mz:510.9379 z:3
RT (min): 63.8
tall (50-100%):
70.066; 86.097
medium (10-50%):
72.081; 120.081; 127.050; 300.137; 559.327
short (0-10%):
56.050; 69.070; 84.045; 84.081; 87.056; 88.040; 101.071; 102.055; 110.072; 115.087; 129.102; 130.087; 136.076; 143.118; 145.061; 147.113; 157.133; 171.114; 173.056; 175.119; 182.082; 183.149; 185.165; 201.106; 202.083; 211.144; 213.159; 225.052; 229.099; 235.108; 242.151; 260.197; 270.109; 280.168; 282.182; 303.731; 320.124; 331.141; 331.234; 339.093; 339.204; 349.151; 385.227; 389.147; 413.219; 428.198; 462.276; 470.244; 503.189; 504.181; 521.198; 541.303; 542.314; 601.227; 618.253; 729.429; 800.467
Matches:
1. GDFSNPLAGIPMAIK (very strong, 99%)
Modifications: none; Elemental formula: C69H111N17O20S; Intensity explained: 78%; Precursor neutral mass: 1529.792 Da; Order not fixed by the main ion series: G1-D2, S4-N5, G9-I10
Identified fragments: 70.07 = imm P, 84.08 = imm K-NH3, 86.10 = imm L/I, 87.06 = imm N, 88.04 = imm D, 120.08 = imm F, 129.10 = y1-H2O, 130.09 = y1-NH3, 143.12 = internal-GI-CO, 145.06 = a2, 147.11 = y1, 171.11 = internal-GI, 173.06 = b2, 183.15 = internal-PL-CO, 201.11 = internal-PM-CO, 202.08 = internal-SN, 211.14 = internal-PL, 229.10 = internal-PM, 235.11 = internal-FS, 242.15 = internal-LAG, 260.20 = y2, 280.17 = y5^2, 282.18 = internal-PLA, 300.14 = internal-PMA, 320.12 = b3, 331.14 = internal-FSN-H2O, 331.23 = y3, 339.20 = internal-PLAG, 349.15 = internal-FSN, 389.15 = b4-H2O, 413.22 = internal-IPMA, 462.28 = y4, 503.19 = b5-H2O, 521.20 = b5, 559.33 = y5, 601.23 = b6-NH3, 618.25 = b6, 729.43 = y7, 800.47 = y8

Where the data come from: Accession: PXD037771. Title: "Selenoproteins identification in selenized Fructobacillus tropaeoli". The origin of the sample is Fructobacillus tropaeoli. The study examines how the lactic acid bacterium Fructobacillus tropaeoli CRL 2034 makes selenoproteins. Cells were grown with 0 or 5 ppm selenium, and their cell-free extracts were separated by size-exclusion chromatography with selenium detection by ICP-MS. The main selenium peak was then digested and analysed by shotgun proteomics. Sample details: strain: CRL 2034; material: cell-free extract; medium: MRSf; time: 24 h growth; extract: size-exclusion chromatography selenium peak fraction, trypsin digest. The protein sample was treated with trypsin for digestion. Spectra from Q Exactive HF, fragmentation method HCD.